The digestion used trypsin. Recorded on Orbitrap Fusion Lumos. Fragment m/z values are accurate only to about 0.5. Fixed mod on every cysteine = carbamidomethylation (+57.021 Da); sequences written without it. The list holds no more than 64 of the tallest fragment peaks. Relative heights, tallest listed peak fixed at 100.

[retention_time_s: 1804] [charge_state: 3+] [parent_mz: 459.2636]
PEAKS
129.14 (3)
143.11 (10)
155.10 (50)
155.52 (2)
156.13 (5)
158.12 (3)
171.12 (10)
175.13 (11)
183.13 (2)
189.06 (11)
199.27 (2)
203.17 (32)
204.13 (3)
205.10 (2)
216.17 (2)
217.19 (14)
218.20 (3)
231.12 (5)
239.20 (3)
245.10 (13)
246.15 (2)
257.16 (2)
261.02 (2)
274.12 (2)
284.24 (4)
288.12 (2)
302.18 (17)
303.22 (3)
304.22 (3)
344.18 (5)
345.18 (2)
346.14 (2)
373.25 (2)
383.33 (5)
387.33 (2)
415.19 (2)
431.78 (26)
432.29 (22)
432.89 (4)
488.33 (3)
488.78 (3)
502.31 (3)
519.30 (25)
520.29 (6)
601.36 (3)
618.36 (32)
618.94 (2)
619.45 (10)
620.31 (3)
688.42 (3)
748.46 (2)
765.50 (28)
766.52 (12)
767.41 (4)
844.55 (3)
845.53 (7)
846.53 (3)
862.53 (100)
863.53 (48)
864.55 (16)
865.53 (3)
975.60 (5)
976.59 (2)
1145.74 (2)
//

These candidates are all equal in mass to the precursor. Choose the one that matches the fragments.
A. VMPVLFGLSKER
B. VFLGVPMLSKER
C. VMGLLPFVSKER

VMGLLPFVSKER (C). Matched ions (b and y): 9 for A, 6 for B and 16 for C.

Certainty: 99%
Assignments: 158.12 [y1-NH3], 175.13 [y1], 203.17 [a2], 231.12 [b2], 288.12 [b3], 304.22 [y2], 431.78 [y7 2+], 432.29 [y3], 488.33 [y8 2+], 502.31 [y4-NH3], 519.30 [y4], 520.29 [y4 M+1], 618.36 [y5], 765.50 [y6], 766.52 [y6 M+1], 862.53 [y7], 863.53 [y7 M+1], 975.60 [y8], 976.59 [y8 M+1], 1145.74 [y10]